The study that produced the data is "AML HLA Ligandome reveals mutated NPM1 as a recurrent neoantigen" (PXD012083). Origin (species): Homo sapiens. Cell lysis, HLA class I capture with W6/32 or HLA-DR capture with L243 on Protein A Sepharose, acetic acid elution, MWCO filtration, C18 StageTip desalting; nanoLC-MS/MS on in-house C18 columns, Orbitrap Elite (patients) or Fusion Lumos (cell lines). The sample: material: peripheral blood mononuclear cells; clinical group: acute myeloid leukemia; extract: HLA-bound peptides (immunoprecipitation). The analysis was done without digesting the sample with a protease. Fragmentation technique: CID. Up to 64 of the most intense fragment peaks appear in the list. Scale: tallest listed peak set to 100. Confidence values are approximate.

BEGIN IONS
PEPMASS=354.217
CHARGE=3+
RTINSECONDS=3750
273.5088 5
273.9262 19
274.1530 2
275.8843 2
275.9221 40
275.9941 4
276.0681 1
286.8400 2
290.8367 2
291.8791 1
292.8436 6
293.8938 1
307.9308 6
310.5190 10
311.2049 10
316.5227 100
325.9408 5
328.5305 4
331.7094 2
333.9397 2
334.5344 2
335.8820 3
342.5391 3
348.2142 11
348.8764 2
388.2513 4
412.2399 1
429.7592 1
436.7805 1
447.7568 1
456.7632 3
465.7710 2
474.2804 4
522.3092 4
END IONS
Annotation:
m/z 331.7094: y5^2
m/z 388.2513: y6^2 +L
m/z 311.2049: y7^3 +R
m/z 429.7592: b6^2
m/z 456.7632: b7-NH3^2
m/z 348.2142: precursor-H2O^3
Proposed peptides:
1) ERLFRRAL (prob. 0.90)
Mods: none | Intensity explained: 12% | Bonds covered: 4 of 7 | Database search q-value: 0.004 | Source protein: Transmembrane protein C16orf54 (C16orf54, Q6UWD8) | Species: Homo sapiens | Precursor neutral mass: 1059.629 Da | Residues whose order the peaks leave open: F4-R6, A7-L8